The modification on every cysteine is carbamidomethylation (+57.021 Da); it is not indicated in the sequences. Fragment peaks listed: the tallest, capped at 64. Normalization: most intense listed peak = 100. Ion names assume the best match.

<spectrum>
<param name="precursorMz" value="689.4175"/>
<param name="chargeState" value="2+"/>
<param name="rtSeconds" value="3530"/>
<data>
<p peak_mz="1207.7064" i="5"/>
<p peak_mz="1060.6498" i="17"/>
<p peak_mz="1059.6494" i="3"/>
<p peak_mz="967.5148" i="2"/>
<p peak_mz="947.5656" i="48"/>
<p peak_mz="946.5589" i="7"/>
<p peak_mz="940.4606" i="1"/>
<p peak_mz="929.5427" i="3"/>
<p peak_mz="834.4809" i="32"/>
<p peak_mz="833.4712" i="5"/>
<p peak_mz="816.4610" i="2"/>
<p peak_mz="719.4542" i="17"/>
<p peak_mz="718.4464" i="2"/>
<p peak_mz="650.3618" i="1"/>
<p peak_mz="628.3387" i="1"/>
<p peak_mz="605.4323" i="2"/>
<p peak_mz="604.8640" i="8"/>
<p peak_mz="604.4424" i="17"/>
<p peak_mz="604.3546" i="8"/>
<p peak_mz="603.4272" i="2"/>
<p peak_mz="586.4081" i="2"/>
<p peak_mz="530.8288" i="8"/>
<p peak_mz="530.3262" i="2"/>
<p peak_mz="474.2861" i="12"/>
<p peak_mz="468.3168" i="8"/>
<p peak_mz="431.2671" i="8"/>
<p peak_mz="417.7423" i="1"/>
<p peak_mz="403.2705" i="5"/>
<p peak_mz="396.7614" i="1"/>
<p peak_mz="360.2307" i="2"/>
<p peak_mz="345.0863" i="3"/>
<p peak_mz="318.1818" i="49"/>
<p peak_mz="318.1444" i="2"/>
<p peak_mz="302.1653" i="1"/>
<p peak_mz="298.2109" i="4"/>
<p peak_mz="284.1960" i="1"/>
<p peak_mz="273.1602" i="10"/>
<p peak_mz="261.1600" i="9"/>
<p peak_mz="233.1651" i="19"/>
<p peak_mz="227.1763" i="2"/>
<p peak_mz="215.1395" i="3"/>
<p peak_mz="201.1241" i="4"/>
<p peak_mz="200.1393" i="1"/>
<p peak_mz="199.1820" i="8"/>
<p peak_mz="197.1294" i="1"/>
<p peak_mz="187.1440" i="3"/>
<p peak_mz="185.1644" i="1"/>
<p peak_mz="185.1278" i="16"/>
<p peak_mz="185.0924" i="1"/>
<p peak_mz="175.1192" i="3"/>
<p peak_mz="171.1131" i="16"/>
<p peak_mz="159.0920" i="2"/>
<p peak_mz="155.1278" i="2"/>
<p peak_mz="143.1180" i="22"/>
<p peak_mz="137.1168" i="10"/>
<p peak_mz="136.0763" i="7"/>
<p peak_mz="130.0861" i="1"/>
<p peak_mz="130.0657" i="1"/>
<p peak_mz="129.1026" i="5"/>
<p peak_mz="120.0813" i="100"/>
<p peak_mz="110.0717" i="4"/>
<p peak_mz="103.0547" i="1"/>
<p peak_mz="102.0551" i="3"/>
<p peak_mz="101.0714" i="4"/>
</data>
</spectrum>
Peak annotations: 185.1278 (y1), 298.2109 (y2), 468.3168 (y4), 719.4542 (y6), 360.2307 (y6++), 834.4809 (y7), 417.7423 (y7++), 947.5656 (y8), 474.2861 (y8++), 1060.6498 (y9), 530.8288 (y9++), 171.1131 (b2), 318.1818 (b3), 431.2671 (b4), 143.1180 (a2), 403.2705 (a4), 199.1820 (int II-CO), 227.1763 (int II), 233.1651 (int LF-CO), 261.1600 (int LF), 284.1960 (int GIL), 120.0813 (imm F)
Assignment: GLFIIDDK[+8.0142]GILR[+10.0083]
Conf.: 99%
Close rivals: none found
Modified residues: a heavy SILAC label on K8 and a heavy SILAC label on R12 | Error: +4.2 ppm | Intensity explained: 73% | Measured neutral mass: 1376.820 Da

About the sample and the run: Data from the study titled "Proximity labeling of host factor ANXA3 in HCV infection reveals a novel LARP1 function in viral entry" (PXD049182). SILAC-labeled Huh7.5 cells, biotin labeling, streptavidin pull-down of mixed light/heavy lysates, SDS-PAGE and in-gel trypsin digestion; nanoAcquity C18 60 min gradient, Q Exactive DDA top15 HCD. Conditions of this sample: organism: Homo sapiens; hepatitis C virus; strain: Huh7.5; material: cell lysate streptavidin pull-down; extract: biotinylated proteins, streptavidin enrichment, in-gel trypsin digest. The digesting enzyme was trypsin. These are HCD spectra acquired on Q Exactive.